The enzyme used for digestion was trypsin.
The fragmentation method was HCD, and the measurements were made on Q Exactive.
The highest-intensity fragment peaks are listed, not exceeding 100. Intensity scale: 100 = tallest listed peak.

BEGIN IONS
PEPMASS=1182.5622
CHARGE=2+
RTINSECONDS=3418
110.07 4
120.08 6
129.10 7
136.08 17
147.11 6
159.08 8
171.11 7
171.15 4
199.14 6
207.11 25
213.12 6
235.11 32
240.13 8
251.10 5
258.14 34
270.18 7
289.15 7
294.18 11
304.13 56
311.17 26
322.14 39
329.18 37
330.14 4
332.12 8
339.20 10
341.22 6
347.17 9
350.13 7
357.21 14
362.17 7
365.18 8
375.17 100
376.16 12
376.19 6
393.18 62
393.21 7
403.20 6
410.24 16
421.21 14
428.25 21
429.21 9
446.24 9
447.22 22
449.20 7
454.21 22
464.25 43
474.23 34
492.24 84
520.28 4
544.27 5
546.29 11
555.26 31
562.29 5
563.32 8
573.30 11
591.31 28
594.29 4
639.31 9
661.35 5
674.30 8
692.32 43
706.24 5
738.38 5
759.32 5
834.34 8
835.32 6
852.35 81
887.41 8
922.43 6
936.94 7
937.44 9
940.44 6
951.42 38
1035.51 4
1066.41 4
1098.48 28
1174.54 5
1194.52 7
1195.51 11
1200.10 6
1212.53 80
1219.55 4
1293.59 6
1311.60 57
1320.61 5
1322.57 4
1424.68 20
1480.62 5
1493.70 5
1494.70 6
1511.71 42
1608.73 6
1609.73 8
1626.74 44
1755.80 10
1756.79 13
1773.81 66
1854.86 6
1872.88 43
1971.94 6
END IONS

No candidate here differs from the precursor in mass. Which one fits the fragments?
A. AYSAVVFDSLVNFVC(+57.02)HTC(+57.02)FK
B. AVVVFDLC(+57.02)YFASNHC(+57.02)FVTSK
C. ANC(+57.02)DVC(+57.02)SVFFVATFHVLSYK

A: AYSAVVFDSLVNFVC(+57.02)HTC(+57.02)FK.

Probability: 99%
Peak annotations:
375.17	b4-H2O
492.24	b5
852.35	y6
1212.53	y9
1773.81	y14
393.18	b4
1311.60	y10
304.13	b3-H2O
1626.74	y13
1872.88	y15
464.25	a5
692.32	y5
1511.71	y12
322.14	b3
951.42	y7
258.14	internal SAV
474.23	b5-H2O
235.11	b2
555.26	y4
1098.48	y8
591.31	b6
207.11	a2
454.21	y3
1424.68	y11
136.08	imm. Y
421.21	internal YSAV
357.21	internal SAVV
1756.79	y14-NH3
1195.51	y9-NH3
573.30	b6-H2O
294.18	y2
1755.80	y14-H2O
937.44	y15^2+ isotope
834.34	y6-H2O
887.41	y14^2+
674.30	y5-H2O
332.12	internal FDS-H2O
563.32	a6
240.13	internal SAV-H2O
159.08	internal SA
1609.73	y13-NH3
365.18	a4
449.20	internal VFDS
350.13	internal FDS
171.11	internal AV
936.94	y15^2+
1194.52	y9-H2O
129.10	y1-H2O
362.17	internal VFD
270.18	internal AVV
1971.94	y16
199.14	internal VV
1854.86	y15-H2O
1608.73	y13-H2O
120.08	imm. F
940.44	b9
147.11	y1
835.32	y6-NH3
922.43	b9-H2O
1293.59	y10-H2O
1494.70	y12-H2O isotope
738.38	b7
1493.70	y12-H2O
251.10	internal YS
110.07	imm. H
171.15	internal VV-CO
1035.51	b10-H2O